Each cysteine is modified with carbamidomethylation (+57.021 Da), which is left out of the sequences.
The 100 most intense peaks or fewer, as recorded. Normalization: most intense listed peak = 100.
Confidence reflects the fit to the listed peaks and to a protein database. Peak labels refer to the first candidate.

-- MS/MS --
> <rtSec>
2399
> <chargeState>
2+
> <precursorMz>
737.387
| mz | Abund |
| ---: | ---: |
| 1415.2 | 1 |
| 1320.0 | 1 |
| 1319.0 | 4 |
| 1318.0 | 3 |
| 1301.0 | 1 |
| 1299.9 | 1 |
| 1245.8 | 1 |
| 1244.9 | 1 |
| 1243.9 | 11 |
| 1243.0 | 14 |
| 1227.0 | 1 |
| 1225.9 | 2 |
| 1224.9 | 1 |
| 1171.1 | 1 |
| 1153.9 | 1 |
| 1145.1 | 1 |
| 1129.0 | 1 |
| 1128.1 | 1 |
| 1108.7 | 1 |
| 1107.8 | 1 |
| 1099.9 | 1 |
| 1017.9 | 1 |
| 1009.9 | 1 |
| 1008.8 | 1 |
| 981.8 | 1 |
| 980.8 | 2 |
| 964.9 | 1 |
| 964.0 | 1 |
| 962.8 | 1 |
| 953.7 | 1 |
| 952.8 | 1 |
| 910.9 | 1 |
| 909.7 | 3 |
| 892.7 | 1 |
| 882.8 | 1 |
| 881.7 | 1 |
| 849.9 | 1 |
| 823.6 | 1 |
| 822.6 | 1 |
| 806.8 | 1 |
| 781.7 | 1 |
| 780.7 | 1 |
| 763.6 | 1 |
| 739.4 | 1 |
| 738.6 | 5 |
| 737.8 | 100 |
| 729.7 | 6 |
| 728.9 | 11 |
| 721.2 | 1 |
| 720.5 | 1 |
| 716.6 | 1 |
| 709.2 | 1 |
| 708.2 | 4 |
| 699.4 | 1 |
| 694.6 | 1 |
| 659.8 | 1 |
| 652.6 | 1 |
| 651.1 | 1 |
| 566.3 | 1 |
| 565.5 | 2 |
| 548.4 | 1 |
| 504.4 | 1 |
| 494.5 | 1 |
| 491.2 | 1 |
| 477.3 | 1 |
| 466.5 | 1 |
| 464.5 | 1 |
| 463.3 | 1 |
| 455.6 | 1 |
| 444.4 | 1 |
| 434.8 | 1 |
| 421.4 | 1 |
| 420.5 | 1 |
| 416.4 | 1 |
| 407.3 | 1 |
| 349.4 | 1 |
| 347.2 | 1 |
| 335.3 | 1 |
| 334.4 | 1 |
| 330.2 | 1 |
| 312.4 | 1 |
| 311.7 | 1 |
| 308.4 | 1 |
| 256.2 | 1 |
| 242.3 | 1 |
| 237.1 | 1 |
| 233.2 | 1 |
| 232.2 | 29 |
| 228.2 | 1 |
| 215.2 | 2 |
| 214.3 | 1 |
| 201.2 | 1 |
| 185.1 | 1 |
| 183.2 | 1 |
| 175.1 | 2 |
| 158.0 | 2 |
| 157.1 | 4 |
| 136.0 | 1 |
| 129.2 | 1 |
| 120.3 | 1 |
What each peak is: 232.2 is y2; 565.5 is y5; 694.6 is y6; 822.6 is y7; 1008.8 is y8; 1107.8 is y9; 1318.0 is y11; 466.5 is b4; 652.6 is b5; 909.7 is b7; 980.8 is b8; 1243.0 is b10; 157.1 is y1-H2O; 215.2 is y2-NH3; 330.2 is y3-NH3; 477.3 is y4-NH3; 1301.0 is y11-NH3; 1224.9 is b10-H2O; 1225.9 is b10-NH3; 881.7 is a7; 952.8 is a8; 120.3 is immonium F; 566.3 is y5 13C; 823.6 is y7 13C; 910.9 is b7 13C; 981.8 is b8 13C; 1009.9 is y8 13C; 1108.7 is y9 13C; 1227.0 is b10-NH3 13C; 1243.9 is b10 13C
ID: RPIVWQEAFDGR (firm, 99%)
PTMs: none | Chemical formula: C67H100N20O18 | Share of listed intensity explained: 35% | Bonds covered: 8 of 11 | Source protein: Beta-hexosaminidase subunit beta (HEXB, Q29548) | Organism: Sus scrofa | Residues whose order the peaks leave open: P2-I3, F9-D10, G11-R12

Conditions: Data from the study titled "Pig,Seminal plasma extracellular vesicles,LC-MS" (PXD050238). The material is from Sus scrofa domesticus. Experimental condition: strain: Yorkshire; material: seminal plasma extracellular vesicles; extract: ultracentrifugation-isolated vesicles, urea lysis, FASP trypsin digest. Protein cleavage by trypsin. The mass spectrometer used was Orbitrap Fusion, with HCD as the fragmentation method. Fragments were measured at unit resolution, so match them within 0.5 m/z.